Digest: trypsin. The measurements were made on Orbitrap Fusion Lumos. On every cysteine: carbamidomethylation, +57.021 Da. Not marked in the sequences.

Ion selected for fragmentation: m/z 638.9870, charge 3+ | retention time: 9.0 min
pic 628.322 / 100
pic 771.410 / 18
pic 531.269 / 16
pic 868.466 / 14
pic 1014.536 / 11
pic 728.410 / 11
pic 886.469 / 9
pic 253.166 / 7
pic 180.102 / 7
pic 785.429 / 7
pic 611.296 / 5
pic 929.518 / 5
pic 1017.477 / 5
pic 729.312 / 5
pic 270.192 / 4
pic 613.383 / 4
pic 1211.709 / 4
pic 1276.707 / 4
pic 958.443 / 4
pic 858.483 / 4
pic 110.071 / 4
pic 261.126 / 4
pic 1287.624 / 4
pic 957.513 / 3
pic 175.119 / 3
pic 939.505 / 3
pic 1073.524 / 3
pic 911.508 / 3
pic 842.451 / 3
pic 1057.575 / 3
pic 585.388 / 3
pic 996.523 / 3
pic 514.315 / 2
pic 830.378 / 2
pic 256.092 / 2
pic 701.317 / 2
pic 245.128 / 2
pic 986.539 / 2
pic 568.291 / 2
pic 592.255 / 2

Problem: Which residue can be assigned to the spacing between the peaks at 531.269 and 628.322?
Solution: The peaks are 97.053 apart, matching proline (P) with residue mass 97.053.

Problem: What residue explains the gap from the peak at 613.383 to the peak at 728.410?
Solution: Measured gap 115.027 versus residue mass 115.027: a match to aspartate (D).

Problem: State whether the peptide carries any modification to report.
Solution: No reportable modification.

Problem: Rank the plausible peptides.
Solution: LRPFVDGTAGASDPPCVR (99%)

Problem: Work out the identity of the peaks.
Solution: 175.119 y1, 531.269 y4, 628.322 y5, 830.378 y7, 958.443 y9, 701.317 y14++, 270.192 b2, 514.315 b4, 613.383 b5, 728.410 b6, 785.429 b7, 886.469 b8, 957.513 b9, 1014.536 b10, 1287.624 b13, 611.296 y5-NH3, 253.166 b2-NH3, 868.466 b8-H2O, 939.505 b9-H2O, 996.523 b10-H2O, 585.388 a5, 858.483 a8, 929.518 a9, 986.539 a10, 245.128 int. PF

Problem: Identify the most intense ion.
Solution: Peak at m/z 628.322, assigned y5: the last 5 residues (PPCVR), charge 1+.